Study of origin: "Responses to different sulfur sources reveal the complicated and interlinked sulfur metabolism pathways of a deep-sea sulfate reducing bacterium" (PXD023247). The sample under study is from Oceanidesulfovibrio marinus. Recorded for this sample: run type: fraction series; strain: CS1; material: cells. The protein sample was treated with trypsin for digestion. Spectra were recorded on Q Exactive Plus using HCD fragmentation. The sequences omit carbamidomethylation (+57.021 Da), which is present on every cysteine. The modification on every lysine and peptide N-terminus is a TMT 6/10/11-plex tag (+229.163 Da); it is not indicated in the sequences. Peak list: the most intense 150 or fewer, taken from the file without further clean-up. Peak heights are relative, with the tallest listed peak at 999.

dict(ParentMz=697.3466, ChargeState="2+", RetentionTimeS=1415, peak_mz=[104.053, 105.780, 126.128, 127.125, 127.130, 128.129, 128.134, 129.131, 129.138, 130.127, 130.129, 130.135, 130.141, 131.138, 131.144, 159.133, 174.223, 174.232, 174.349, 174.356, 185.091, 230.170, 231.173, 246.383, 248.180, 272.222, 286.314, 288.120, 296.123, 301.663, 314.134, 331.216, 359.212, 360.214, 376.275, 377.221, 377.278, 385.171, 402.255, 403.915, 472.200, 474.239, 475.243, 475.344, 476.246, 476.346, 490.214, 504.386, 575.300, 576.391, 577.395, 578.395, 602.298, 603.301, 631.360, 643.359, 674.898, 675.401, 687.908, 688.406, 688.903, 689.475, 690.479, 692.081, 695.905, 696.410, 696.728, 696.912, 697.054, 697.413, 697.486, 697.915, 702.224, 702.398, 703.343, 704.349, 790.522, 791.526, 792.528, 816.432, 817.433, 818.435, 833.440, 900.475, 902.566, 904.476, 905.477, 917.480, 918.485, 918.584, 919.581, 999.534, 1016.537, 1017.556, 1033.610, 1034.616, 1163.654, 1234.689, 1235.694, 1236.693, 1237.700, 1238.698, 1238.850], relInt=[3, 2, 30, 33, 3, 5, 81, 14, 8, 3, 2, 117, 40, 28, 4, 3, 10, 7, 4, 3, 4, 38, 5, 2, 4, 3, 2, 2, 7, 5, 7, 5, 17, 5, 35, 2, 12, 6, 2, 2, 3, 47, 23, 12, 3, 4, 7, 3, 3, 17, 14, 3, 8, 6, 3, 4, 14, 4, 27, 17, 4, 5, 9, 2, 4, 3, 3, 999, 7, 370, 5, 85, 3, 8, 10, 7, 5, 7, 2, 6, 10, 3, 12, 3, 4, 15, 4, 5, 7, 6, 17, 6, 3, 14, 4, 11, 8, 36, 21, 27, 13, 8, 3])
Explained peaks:
ion	m/z
imm M	104.053
reporter ion	126.128
reporter ion	127.125
reporter ion	127.130
reporter ion	128.129
reporter ion	128.134
reporter ion	129.131
reporter ion	129.138
reporter ion	130.129
reporter ion	130.135
reporter ion	130.141
reporter ion	131.138
reporter ion	131.144
cleaved tag	230.170
cleaved tag isotope	231.173
y3-H2O	288.120
y5-H2O	472.200
y5	490.214
b4	631.360
b5	702.398
b6	833.440
b7	904.476
b7 isotope	905.477
Shortlist:
1. ISNSAMAPSEAS, probability 0.90
Modified residues: only the fixed ones
Theoretical neutral mass: 1392.6758 Da
Observed mass: 1392.679 Da
Stretches of unproven order: I1-S4, P8-S12
Further peaks fit a co-eluting peptide: EDQTITVK/2 at m/z 696.41, with y1 376.275, b2 474.239, y2 475.344, y3 576.391, b3 602.298, y4 689.475, b4 703.343, y5 790.522, b5 816.432, b6 917.480, y6 918.584, y7 1033.610